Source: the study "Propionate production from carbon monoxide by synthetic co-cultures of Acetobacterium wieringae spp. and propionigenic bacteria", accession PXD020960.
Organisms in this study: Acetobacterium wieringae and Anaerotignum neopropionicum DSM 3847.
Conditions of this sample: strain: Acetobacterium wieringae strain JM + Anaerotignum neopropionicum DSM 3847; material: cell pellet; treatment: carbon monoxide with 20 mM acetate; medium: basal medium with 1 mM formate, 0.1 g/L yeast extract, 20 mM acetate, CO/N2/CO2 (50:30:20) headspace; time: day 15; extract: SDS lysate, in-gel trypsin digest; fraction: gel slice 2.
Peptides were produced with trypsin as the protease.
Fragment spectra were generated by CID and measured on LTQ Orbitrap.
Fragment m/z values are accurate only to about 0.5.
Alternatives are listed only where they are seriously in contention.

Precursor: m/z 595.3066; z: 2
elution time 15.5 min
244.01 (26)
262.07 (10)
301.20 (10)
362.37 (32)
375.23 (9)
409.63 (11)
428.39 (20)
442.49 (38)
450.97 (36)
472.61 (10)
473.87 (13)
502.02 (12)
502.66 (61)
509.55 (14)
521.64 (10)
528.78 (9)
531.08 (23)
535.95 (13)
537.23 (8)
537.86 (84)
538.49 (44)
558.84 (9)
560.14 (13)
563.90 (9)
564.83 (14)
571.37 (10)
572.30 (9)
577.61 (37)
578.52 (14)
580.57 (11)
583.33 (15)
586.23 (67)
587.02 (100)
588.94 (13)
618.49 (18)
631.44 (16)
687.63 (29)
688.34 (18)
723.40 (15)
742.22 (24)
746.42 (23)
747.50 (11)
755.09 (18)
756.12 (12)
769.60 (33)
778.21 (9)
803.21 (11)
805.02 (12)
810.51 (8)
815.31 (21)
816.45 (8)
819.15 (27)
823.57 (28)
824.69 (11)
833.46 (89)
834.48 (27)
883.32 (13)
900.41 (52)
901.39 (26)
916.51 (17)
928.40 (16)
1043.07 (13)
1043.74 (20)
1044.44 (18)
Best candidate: DAGLSKNELDK
ID confidence: 99%
Competing matches: nothing close
PTMs: none
Elemental formula: C49H84N14O20
Calculated monoisotopic mass: 1188.5986 Da
Error: +0.0 ppm
Share of listed intensity explained: 33%
Backbone bonds with an ion: 8 of 10
Residues the ladder does not order: N7-E8, D10-K11
Fragment assignments: 244.01 b3, 262.07 y2, 375.23 y3, 473.87 y8²⁺, 502.66 y9²⁺, 537.86 y10²⁺, 586.23 parent-H2O²⁺, 618.49 y5, 746.42 y6, 747.50 y6 iso1, 815.31 b8, 816.45 b8 iso1, 833.46 y7, 834.48 y7 iso1, 928.40 b9